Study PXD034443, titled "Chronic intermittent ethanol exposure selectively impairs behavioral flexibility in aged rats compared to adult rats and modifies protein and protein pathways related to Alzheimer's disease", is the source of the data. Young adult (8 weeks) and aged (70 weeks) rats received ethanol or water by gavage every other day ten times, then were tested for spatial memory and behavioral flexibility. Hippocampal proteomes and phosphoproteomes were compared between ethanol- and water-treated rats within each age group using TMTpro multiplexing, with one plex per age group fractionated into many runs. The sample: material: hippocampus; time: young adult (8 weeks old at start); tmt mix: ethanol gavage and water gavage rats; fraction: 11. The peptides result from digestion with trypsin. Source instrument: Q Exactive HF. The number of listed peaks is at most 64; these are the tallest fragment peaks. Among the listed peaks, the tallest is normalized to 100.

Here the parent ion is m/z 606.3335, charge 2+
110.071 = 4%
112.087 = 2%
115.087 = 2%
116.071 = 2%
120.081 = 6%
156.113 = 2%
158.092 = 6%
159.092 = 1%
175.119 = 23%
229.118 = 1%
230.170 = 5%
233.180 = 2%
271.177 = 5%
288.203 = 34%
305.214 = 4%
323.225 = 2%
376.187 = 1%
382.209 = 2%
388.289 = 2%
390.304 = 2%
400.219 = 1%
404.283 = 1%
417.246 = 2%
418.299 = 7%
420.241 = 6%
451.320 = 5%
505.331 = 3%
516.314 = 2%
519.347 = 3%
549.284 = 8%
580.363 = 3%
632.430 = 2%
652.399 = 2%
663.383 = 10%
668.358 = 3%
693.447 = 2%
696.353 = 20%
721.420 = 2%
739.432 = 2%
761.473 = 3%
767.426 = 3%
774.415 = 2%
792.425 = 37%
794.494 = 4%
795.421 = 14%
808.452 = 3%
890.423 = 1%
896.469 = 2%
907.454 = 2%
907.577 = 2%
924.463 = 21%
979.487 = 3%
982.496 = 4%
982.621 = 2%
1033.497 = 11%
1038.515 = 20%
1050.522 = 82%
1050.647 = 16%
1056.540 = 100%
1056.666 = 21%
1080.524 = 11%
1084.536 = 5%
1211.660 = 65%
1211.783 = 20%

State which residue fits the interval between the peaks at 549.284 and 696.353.
Spacing 147.069 -> phenylalanine (F), residue mass 147.068.

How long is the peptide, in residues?
7 amino acid residues.

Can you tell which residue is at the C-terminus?
Arginine [R].

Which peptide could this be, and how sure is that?
[TMTpro]-DEFVELR
Match probability: 99%

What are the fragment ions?
m/z 175.119: y1
m/z 288.203: y2
m/z 417.246: y3
m/z 516.314: y4
m/z 663.383: y5
m/z 792.425: y6
m/z 420.241: b1
m/z 549.284: b2
m/z 696.353: b3
m/z 795.421: b4
m/z 924.463: b5
m/z 158.092: y1-NH3
m/z 271.177: y2-NH3
m/z 400.219: y3-NH3
m/z 774.415: y6-H2O
m/z 668.358: a3
m/z 767.426: a4
m/z 896.469: a5
m/z 1211.660: precursor
m/z 376.187: internal EFV
m/z 112.087: immonium R-NH3
m/z 120.081: immonium F
m/z 305.214: whole tag

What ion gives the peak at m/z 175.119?
m/z 175.119 is labelled y1, which refers to the last residue (R), charge 1+.

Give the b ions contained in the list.
b1, b2, b3, b4 and b5.

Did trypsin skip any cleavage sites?
Count: 0.